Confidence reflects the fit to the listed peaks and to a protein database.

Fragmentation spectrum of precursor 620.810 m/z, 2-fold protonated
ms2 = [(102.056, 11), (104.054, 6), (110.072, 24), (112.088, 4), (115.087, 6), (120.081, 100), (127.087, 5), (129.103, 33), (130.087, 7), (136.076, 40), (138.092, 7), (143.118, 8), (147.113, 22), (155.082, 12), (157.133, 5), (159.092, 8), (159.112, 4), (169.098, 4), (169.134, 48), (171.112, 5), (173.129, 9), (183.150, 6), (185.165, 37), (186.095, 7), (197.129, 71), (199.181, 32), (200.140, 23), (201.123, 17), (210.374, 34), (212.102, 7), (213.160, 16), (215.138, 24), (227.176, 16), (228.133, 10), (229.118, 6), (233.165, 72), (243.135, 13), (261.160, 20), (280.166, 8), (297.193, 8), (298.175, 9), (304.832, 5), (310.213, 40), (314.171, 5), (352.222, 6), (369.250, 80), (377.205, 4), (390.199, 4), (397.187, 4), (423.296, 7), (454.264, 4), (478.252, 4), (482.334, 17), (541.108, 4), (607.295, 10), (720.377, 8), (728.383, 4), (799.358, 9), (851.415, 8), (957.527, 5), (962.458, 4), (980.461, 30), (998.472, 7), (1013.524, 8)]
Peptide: FIEMIETTEK (high)
Elemental formula: C55H89N11O19S | Calculated monoisotopic mass: 1239.6057 Da | Bond coverage: 7 of 9 | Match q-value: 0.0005 | Protein match: Carbamoyl phosphate synthase pyrimidine-specific small chain (pyrAA, P25993) | Residues: 346-355 | Organism: Bacillus subtilis | Neutral mass: 1239.605 Da | Residues the ladder does not order: F1-I2, T8-E9
Assigned peaks: 120.081 Imm-F; 233.165 a2; 129.103 y1-H2O; 980.461 y8; 147.113 y1; 261.160 b2; 102.056 Imm-E; 607.295 y5; 851.415 y7; 720.377 y6; 130.087 y1-NH3; 104.054 Imm-M; 478.252 y4; 962.458 y8-H2O; 377.205 y3; 390.199 b3

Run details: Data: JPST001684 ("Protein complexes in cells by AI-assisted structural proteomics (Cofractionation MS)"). The sample was obtained from Bacillus subtilis subsp. subtilis str. 168. Experimental condition: strain: 168. Cleavage enzyme: trypsin. Spectra from Q Exactive.